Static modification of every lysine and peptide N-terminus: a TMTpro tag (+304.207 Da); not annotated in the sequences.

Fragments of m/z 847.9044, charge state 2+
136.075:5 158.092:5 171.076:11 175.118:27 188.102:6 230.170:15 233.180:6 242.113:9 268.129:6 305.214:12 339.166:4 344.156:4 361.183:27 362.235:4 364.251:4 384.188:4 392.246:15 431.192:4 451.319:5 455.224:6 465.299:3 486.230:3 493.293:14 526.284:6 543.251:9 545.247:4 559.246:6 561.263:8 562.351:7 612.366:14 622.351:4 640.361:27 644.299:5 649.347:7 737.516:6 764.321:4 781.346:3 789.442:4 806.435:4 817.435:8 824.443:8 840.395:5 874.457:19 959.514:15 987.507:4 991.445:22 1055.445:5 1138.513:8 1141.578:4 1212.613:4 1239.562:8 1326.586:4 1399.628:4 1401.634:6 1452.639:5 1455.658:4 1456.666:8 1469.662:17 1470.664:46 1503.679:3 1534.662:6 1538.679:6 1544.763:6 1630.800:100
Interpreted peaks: y1 +R = 175.118, y3 +GE = 361.183, y5 +AE = 561.263, y9 = 1055.445, b1 +S = 392.246, b2 +T = 493.293, b3 +F = 640.361, b5 +PS = 824.443, b6 +Y = 987.507, y1-NH3 = 158.092, y3-NH3 = 344.156, y5-H2O = 543.251, y6-CH4SO = 644.299, y9-CH4SO = 991.445, y10-CH4SO = 1138.513, y11-CH4SO = 1239.562, b3-H2O = 622.351, b5-H2O = 806.435, b8-CH4SO = 1141.578, a1 = 364.251, a2 = 465.299, a3 = 612.366, a6 = 959.514, Y immonium = 136.075, cleaved tag = 305.214
Putative peptide: STFPSYM(ox)AEGER
Confidence in the match: 0.99
Next best: none close
Modifications: oxidation on M7
Molecular formula: C67[13C]7H112N16[15N]2O25S
Theoretical neutral mass: 1693.7942 Da
Precursor error: +0.0 ppm
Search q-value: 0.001
Source protein: Outer dynein arm-docking complex subunit 4 (Odad4, Q9D4B2)
Location: 9-20
Protein's organism: Mus musculus

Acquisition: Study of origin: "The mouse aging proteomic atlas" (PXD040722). Sample from Mus musculus. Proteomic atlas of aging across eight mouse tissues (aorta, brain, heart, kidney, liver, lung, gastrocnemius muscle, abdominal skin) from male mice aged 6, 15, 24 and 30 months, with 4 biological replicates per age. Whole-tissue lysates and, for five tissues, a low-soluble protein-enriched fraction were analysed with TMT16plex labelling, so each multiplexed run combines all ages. Sample details: strain: C57BL/6J; genotype: wild type; mixed in run: ages 6, 15, 24 and 30 months. Protease: trypsin. Acquisition instrument: Orbitrap Fusion Lumos.